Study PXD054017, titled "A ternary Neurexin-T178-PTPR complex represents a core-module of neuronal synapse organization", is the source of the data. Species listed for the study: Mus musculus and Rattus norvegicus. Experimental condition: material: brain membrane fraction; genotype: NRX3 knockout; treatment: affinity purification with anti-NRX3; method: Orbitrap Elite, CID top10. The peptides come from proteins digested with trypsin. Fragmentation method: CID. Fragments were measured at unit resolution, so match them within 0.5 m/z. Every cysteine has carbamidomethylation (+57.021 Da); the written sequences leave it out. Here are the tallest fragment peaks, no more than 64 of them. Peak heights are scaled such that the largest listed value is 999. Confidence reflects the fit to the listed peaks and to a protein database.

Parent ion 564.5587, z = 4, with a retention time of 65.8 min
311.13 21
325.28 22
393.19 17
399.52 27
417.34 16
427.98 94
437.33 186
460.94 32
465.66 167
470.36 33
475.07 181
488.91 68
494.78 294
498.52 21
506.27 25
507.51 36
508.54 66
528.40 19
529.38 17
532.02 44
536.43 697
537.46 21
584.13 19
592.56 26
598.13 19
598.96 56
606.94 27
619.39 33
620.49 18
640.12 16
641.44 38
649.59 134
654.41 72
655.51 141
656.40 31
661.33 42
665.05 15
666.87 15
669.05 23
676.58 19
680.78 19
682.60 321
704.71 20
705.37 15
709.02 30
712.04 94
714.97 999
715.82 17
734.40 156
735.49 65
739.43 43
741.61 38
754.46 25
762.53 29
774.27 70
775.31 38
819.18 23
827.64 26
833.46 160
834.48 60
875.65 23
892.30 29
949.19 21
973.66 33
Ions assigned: [(506.27, "y4"), (619.39, "y5 +I"), (734.40, "y6 +D"), (833.46, "y7 +V"), (741.61, "y12(2+)"), (494.78, "y12(3+)"), (827.64, "y14(2+) +GD"), (973.66, "y16(2+) +YE"), (649.59, "y16(3+)"), (682.60, "y17(3+) +V"), (714.97, "y18(3+) +P"), (774.27, "b7"), (655.51, "b11(2+)"), (437.33, "b11(3+)"), (712.04, "b12(2+) +I"), (475.07, "b12(3+)"), (875.65, "b15(2+) +VDI"), (735.49, "y6 isotope"), (775.31, "b7 isotope"), (834.48, "y7 isotope")]
Best match: IPVYEGDQRHNIVDILFVK (confident)
Modifications: none | Matched intensity: 59% | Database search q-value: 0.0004 | Precursor neutral mass: 2254.206 Da